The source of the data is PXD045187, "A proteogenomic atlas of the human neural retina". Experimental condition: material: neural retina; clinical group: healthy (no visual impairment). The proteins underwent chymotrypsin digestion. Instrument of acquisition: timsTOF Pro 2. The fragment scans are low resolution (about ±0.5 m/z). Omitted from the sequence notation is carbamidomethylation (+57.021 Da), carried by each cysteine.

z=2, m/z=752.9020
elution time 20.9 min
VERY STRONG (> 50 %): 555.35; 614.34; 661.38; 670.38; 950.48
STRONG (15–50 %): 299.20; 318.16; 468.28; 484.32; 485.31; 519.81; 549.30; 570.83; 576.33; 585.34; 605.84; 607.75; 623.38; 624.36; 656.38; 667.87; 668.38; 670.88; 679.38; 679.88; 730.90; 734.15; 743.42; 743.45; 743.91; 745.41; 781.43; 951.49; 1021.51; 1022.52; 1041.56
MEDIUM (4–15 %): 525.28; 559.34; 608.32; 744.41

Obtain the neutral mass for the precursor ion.
Take the m/z, subtract 1.00728, multiply what remains by 2, and you get 1503.789 Da.

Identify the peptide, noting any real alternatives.
GLQGKAPEKETSLF
Estimated confidence: 0.99

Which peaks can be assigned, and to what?
299.20	b(3)
484.32	b(5)
519.81	b(10)^2+
555.35	b(6)
624.36	a(7)
667.87	y(12)^2+
670.38	b(13)^2+
743.91	parent-H2O^2+
781.43	b(8)
950.48	y(8)
951.49	y(8) M+1
1021.51	y(9)
1022.52	y(9) M+1

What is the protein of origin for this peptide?
Microtubule-associated protein 1A (MAP1A, P78559), residues 705 to 718.

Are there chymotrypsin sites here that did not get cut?
The count is 2, after L2 and L13.

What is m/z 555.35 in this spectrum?
Ion: b(6). m/z: 555.35. Corresponds to the first 6 residues (GLQGKA), charge 1+.